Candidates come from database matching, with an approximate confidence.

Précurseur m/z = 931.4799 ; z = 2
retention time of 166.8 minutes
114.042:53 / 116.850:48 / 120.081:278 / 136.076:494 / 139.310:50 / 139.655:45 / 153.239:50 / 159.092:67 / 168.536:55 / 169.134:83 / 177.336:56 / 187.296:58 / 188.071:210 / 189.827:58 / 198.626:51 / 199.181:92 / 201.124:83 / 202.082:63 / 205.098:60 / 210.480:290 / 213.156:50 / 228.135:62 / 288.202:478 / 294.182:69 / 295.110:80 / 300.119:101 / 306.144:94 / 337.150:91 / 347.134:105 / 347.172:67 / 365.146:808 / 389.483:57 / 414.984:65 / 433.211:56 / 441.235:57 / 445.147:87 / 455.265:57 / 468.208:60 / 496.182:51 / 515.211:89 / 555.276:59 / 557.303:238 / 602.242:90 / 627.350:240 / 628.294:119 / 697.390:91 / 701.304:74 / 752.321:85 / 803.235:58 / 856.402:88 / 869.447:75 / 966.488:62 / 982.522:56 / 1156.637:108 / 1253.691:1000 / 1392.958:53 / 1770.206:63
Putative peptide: NSYMLPPLFLEPGDLR, probable, 90%
Mods: none
Elemental formula: C86H132N20O24S
Theoretical neutral mass: 1860.9444 Da
Mass error: +0.5 ppm
Cleavages seen: 7 of 15
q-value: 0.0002
Organism: Homo sapiens
Measured neutral mass: 1860.945 Da
Residues the ladder does not order: N1-S2, P7-E11, P12-D14, L15-R16
Peak identities:
- F immonium, 120.08
- Y immonium, 136.08
- b2, 202.08
- y2, 288.20
- int YM, 295.11
- a3, 337.15
- b3-18, 347.13
- b3, 365.15
- int PPLF, 455.27
- b4, 496.18
- y5, 557.30
- y11^2, 627.35
- int PPLFLE, 697.39
- y10, 1156.64
- y11, 1253.69

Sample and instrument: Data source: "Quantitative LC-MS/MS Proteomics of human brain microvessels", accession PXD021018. The biological material was derived from Homo sapiens. Cleaved with trypsin. Acquisition details: instrument Q Exactive HF, fragmentation HCD.